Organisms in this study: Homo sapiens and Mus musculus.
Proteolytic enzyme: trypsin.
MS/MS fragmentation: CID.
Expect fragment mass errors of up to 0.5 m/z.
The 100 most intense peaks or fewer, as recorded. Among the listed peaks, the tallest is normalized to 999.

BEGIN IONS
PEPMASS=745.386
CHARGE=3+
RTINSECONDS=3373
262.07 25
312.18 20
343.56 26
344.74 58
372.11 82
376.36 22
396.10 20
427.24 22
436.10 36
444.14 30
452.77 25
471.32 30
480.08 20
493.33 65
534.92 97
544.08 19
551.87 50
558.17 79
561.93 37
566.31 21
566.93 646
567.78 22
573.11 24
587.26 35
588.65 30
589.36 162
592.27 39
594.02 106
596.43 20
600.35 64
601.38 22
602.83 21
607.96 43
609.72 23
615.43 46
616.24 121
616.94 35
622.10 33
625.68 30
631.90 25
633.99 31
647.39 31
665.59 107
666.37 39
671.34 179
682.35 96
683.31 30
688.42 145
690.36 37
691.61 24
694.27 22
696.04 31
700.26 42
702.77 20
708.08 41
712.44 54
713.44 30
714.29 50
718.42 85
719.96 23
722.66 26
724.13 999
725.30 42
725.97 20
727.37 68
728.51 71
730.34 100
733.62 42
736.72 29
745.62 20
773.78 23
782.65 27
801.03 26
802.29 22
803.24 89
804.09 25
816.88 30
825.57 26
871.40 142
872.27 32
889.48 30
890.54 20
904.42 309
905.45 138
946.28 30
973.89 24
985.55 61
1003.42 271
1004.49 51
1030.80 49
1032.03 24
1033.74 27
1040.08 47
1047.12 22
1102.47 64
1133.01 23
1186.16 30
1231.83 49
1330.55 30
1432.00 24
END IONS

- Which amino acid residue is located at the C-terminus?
  R (arginine).

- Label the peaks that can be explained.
  312.18,y2 +HR
589.36,y4 +YN
688.42,y5 +V
803.24,y6 +D
904.42,y7 +T
1003.42,y8 +V
1102.47,y9 +V
551.87,y9 2+
682.35,y11 2+ +NM[Oxidation]
600.35,b4
671.34,b5 +A
871.40,b7 +AE
985.55,b8 +N
566.93,b9 2+ +M[Oxidation]
665.59,b11 2+ +VV
616.24,b10 2+ or y10-H2O 2+
601.38,b4 isotope
804.09,y6 isotope
872.27,b7 isotope
905.45,y7 isotope
1004.49,y8 isotope

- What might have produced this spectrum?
  * [TMT6plex]-LSGIAAENM[Oxidation]VVTDVYNHR | very high

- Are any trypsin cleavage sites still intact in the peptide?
  There are none.

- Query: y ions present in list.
  y2, y4, y5, y6, y7, y8, y9 and y11.